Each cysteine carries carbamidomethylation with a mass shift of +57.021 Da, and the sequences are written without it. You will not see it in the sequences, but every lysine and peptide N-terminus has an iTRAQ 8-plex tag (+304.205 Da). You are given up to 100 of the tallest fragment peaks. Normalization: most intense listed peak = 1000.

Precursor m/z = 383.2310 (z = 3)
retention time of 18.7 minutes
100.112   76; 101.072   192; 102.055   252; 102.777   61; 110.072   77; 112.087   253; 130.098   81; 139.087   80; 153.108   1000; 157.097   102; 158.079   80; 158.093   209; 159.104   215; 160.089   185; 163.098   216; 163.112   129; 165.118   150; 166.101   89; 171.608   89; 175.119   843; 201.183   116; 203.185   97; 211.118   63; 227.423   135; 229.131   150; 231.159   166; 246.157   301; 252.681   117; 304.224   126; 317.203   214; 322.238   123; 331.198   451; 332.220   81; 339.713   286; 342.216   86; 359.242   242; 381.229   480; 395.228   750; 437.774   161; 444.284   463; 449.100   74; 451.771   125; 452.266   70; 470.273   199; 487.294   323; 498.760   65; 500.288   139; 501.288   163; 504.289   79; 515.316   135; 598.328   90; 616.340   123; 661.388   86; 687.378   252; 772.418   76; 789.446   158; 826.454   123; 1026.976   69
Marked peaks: 175.12 is y1 +R, 246.16 is y2 +A, 359.24 is y3 +L, 487.29 is y4 +Q, 616.34 is y5 +E, 687.38 is y6 +A, 231.16 is b1(2+) +R, 661.39 is b3 +AE, 331.20 is b3(2+), 789.45 is b4 +Q, 395.23 is b4(2+), 451.77 is b5(2+) +L, 158.09 is y1-NH3, 229.13 is y2-NH3, 342.22 is y3-NH3, 171.61 is y3-NH3(2+), 470.27 is y4-NH3, 598.33 is y5-H2O, 515.32 is b2-NH3, 772.42 is b4-NH3, 101.07 is Q immonium, 102.06 is E immonium, 112.09 is R-NH3 immonium
Top candidate: RAEQLAR
Match probability: 99%
Runners-up: none close
Modified residues: only the fixed ones; Calculated monoisotopic mass: 1146.6776 Da; Precursor error: -5.6 ppm; Matched intensity: 49%; Neutral mass: 1146.671 Da; Residues whose order the peaks leave open: none

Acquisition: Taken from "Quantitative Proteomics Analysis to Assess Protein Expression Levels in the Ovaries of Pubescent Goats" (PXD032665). This one is from Capra hircus. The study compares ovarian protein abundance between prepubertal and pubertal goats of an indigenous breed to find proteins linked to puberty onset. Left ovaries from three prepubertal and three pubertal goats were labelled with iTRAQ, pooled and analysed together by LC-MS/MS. Experimental condition: strain: Anhui white goat; material: ovary; itraq mix: prepubertal and pubertal ovaries. The proteins underwent trypsin digestion. Note that the instrument was Q Exactive HF.